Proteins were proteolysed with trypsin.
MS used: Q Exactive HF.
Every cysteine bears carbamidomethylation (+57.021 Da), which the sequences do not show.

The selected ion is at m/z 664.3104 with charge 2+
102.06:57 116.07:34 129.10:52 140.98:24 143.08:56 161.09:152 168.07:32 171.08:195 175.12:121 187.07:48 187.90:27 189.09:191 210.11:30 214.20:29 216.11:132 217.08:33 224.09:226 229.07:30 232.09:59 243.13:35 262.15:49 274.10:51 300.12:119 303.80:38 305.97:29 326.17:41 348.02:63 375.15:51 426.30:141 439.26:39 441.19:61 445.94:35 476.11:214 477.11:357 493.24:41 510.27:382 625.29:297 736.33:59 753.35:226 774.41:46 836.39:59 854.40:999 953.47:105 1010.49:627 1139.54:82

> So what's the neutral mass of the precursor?
1326.606 Da, i.e. (m/z − 1.00728) × 2.

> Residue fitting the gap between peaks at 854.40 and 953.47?
The observed gap, 99.07, agrees with the residue mass of valine (V), 99.07.

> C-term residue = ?
Arginine (R).

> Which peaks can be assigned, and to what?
{"Imm-E": 102.06, "a2": 161.09, "b2-H2O": 171.08, "y1": 175.12, "internal-EG": 187.07, "b2": 189.09, "internal-SE": 217.08, "y2": 262.15, "internal-SEG": 274.10, "b3-H2O": 300.12, "b4": 375.15, "y4-NH3": 493.24, "y4": 510.27, "y5": 625.29, "y6-NH3": 736.33, "y6": 753.35, "y7-H2O": 836.39, "y7": 854.40, "y8": 953.47, "y9": 1010.49, "y10": 1139.54}

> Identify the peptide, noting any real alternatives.
TSEGVTQDTFSR
P(correct): 0.99

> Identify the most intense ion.
The ion observed at m/z 854.40 is y7. It represents the last 7 residues (TQDTFSR), charge 1+.